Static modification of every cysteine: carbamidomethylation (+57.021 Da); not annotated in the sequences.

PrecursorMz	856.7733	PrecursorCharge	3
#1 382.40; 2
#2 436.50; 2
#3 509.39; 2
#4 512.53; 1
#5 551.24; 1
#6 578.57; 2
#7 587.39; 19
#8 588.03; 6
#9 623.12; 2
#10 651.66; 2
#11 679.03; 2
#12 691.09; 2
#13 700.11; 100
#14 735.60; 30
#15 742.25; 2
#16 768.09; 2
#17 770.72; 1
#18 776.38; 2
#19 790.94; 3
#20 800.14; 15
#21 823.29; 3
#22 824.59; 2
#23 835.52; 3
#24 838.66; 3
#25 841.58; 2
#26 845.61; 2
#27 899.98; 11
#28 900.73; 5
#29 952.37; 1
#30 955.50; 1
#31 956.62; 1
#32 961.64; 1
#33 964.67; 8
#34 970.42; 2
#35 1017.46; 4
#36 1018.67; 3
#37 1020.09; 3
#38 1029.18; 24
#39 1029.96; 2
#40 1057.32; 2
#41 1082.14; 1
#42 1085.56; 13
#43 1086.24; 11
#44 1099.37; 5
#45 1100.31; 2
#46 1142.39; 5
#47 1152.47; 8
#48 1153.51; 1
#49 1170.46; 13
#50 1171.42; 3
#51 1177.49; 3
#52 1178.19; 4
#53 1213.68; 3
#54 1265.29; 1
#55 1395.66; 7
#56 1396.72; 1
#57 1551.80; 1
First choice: LTAIIEEAEEAPGARPQLQDAW[Trp->Kynurenin]R
P(correct): 0.85
Competing matches: none of these 0.15
PTMs: oxidation to kynurenine on W22
Calculated monoisotopic mass: 2567.2980 Da
Mass error: +0.0 ppm
Bond coverage: 12 of 22
Protein: Epiplakin (EPPK1, P58107)
Neutral mass: 2567.298 Da
Annotation:
* 1017.46 = y8
* 587.39 = y9^2
* 651.66 = y11^2
* 700.11 = y12^2
* 735.60 = y13^2
* 800.14 = y14^2
* 899.98 = y16^2
* 964.67 = y17^2
* 1029.18 = y18^2
* 1085.56 = y19^2
* 1177.49 = y21^2
* 841.58 = b8
* 970.42 = b9
* 1099.37 = b10
* 1170.46 = b11
* 1395.66 = b14
* 790.94 = y14-H2O^2
* 1020.09 = y18-H2O^2
* 823.29 = b8-H2O
* 1152.47 = b11-H2O
* 1100.31 = b10 isotope
* 1153.51 = b11-H2O isotope
* 1171.42 = b11 isotope
* 1396.72 = b14 isotope

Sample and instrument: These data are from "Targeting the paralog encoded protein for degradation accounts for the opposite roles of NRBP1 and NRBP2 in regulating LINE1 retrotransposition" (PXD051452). The sample analysed here came from Homo sapiens. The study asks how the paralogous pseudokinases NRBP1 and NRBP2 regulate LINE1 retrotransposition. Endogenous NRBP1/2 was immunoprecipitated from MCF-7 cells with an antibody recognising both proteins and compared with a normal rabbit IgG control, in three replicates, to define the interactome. Sample conditions: strain: MCF-7; material: cells; extract: immunoprecipitate, in-gel trypsin digest. Proteins were proteolysed with trypsin. MS2 resolution: low (0.5 m/z tolerance).